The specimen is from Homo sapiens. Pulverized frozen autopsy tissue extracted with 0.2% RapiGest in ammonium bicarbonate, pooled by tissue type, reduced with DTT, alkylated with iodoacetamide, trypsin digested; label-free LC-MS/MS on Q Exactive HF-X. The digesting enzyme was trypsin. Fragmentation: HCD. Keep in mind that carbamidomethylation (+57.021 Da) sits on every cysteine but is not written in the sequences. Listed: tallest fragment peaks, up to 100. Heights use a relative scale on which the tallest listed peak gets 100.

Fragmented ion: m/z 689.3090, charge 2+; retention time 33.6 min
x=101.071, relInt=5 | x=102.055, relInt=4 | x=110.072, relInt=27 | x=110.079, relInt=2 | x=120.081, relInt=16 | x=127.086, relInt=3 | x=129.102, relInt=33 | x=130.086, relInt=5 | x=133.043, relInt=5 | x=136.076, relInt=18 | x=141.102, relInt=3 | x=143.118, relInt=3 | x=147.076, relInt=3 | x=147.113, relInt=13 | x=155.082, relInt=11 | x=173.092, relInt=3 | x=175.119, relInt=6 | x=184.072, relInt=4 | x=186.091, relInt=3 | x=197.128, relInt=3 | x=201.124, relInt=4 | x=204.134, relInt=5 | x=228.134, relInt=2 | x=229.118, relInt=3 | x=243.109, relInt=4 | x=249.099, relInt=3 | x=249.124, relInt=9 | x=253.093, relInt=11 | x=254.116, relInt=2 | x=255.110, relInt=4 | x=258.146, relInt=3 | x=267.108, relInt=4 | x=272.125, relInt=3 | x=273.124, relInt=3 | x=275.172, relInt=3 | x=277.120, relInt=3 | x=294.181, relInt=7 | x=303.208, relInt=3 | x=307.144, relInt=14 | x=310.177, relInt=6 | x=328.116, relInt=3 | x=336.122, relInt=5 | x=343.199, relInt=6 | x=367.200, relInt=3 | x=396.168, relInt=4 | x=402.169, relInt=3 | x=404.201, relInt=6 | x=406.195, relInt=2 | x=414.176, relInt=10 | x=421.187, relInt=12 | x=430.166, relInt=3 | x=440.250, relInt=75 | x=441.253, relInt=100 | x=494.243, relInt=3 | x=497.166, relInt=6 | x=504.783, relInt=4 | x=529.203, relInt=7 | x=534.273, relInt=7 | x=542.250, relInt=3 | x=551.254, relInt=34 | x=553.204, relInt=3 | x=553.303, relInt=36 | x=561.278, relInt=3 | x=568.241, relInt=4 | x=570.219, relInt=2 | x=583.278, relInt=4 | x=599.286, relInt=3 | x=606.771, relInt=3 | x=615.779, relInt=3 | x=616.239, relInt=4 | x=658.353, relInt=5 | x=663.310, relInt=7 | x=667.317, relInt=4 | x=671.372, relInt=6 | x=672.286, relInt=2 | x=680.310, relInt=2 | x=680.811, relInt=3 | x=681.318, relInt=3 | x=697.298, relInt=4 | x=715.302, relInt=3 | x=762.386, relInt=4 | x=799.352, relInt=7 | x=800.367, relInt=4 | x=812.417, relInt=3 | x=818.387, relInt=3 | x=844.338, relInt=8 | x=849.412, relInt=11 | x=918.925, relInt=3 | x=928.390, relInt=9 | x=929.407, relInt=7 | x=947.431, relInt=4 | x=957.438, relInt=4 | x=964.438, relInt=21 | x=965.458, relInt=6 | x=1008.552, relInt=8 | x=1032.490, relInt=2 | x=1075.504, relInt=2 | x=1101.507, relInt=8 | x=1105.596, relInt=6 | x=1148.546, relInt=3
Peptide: FEHDSVELNCK
Confidence in the match: firm
PTMs: only the fixed ones
Monoisotopic mass: 1376.6031 Da
Precursor mass error: +0.3 ppm
Explained intensity: 37%
Backbone bonds with an ion: 10 of 10
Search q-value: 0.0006
Protein's organism: Homo sapiens
Residues the ladder does not order: none
Ions assigned: 147.113 [y1], 307.144 [y2], 421.187 [y3], 534.273 [y4], 663.310 [y5], 762.386 [y6], 849.412 [y7], 964.438 [y8], 1101.507 [y9], 551.254 [y9++], 615.779 [y10++], 277.120 [b2], 414.176 [b3], 529.203 [b4], 616.239 [b5], 715.302 [b6], 844.338 [b7], 957.438 [b8], 129.102 [y1-H2O], 130.086 [y1-NH3], 947.431 [y8-NH3], 542.250 [y9-H2O++], 606.771 [y10-H2O++], 396.168 [b3-H2O], 697.298 [b6-H2O], 249.124 [a2], 680.310 [p-H2O++], 102.055 [immonium E], 110.072 [immonium H], 120.081 [immonium F], 133.043 [immonium C(cam)], 680.811 [p-H2O++ isotope], 681.318 [p-H2O++ 2nd isotope]